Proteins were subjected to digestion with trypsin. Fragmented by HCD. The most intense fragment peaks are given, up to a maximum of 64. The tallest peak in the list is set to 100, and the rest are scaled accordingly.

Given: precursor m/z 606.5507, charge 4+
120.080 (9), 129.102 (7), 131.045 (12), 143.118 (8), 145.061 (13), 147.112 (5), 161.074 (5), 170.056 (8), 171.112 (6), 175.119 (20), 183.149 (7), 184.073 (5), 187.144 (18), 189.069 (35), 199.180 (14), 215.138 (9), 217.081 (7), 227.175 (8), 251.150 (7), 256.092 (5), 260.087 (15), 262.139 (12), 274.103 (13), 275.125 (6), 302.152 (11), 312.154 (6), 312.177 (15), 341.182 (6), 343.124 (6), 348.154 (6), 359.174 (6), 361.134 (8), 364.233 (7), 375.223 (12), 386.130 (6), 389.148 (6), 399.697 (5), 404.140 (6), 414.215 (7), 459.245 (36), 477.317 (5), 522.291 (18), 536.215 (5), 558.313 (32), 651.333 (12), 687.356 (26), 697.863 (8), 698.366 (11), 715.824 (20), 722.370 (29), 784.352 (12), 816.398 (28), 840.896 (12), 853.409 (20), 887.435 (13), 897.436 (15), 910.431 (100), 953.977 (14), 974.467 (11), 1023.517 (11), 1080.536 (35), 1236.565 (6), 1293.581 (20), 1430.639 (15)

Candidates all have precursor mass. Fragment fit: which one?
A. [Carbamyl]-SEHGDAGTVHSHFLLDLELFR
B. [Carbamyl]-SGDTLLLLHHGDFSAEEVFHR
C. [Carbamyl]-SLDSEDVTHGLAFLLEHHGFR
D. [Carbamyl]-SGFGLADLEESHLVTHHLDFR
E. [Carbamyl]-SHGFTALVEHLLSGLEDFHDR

[Carbamyl]-SGDTLLLLHHGDFSAEEVFHR, listed as B. Ion types: b and y; matched: 3 for A, 18 for B, 2 for C, 3 for D and 3 for E.

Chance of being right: 0.99
Assigned peaks: 120.080: imm F, 131.045: b1, 170.056: b2-H2O, 175.119: y1, 256.092: GDT-H2O internal, 274.103: GDT internal, 312.177: y2, 364.233: LLH internal, 386.130: b4-H2O, 399.697: y6-H2O^2, 404.140: b4, 459.245: y3, 477.317: LLLH internal, 558.313: y4, 687.356: y5, 715.824: y12^2, 784.352: y13^2, 816.398: y6, 840.896: y14^2, 887.435: y7, 897.436: y15^2, 953.977: y16^2, 974.467: y8, 1236.565: y10, 1293.581: y11, 1430.639: y12
Further peaks fit a co-eluting peptide: MGIGMAEFLDK, 2+, precursor 606.30. Ions: 147.112: y1, 189.069: b2, 262.139: y2, 302.152: b3, 359.174: b4, 375.223: y3, 522.291: y4, 651.333: y5, 722.370: y6, 853.409: y7, 910.431: y8, 1023.517: y9, 1080.536: y10